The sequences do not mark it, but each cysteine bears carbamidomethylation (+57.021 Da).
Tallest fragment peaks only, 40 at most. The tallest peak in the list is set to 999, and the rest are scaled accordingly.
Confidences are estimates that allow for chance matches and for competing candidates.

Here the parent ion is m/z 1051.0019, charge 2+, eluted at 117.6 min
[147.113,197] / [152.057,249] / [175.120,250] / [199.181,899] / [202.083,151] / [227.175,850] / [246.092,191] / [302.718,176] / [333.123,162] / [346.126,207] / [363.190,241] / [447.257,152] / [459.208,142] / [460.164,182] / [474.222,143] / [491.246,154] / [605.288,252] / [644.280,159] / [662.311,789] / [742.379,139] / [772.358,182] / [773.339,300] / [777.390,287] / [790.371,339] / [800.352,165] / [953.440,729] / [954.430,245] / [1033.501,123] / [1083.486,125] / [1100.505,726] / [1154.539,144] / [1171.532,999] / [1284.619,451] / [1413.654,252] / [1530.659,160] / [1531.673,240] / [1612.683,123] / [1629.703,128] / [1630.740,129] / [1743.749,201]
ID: LIMNSEEIAFYQGNQSEK
How sure: 99%
Calculated mass: 2099.9834 Da; Precursor mass error: +2.8 ppm; Intensity explained: 75%; Bond coverage: 12 of 17; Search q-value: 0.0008; Organism: Caenorhabditis elegans; Neutral mass: 2099.989 Da
Peak annotations: 147.113: y1 | 363.190: y3 | 491.246: y4 | 605.288: y5 | 662.311: y6 | 790.371: y7 | 953.440: y8 | 1100.505: y9 | 1171.532: y10 | 1284.619: y11 | 1413.654: y12 | 227.175: b2 | 474.222: y4-NH3 | 772.358: y7-H2O | 773.339: y7-NH3 | 1083.486: y9-NH3 | 1612.683: y14-NH3 | 800.352: b7-NH3 | 199.181: a2 | 202.083: int NS | 246.092: int MN | 333.123: int MNS | 346.126: int SEE | 459.208: int SEEI

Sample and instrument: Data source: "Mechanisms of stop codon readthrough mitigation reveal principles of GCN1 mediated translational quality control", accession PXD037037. The study's record names Caenorhabditis elegans and Homo sapiens. Digestion protease: trypsin. The instrument was Q Exactive HF, and the fragmentation method was HCD.